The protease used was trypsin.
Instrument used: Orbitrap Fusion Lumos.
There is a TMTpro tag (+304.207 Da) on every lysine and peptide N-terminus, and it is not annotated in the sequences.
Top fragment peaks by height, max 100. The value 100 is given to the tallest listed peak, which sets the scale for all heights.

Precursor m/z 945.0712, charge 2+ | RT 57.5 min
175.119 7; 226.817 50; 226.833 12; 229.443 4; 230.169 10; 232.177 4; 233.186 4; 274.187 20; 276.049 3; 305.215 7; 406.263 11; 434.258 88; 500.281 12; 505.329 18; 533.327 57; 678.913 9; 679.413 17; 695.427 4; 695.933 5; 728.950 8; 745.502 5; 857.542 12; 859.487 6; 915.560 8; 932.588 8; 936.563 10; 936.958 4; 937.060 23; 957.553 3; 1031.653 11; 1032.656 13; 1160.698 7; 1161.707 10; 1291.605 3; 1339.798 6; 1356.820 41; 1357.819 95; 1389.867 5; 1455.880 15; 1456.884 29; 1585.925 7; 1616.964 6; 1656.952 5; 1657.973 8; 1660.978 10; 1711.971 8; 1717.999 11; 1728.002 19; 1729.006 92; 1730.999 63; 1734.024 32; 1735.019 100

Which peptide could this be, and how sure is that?
EVPVEVKPEVR [very high]

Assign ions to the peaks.
y1	175.119
y2	274.187
intact tag	305.215
a1	406.263
b1	434.258
y4	500.281
a2	505.329
b2	533.327
y9^2	678.913
b7^2	695.427
b7^2 13C	695.933
int. PVEVK	857.542
y5-17	915.560
y5	932.588
precursor-17^2	936.563
b6	957.553
y6	1031.653
y6 13C	1032.656
y7	1160.698
y7 13C	1161.707
y9-17	1339.798
y9	1356.820
b7	1389.867
y10	1455.880

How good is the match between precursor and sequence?
m/z calculated: 945.0712. Resulting error: 0.0 ppm.

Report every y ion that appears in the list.
y1, y2, y4, y5, y6, y7, y9 and y10.

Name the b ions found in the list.
b1, b2, b6 and b7.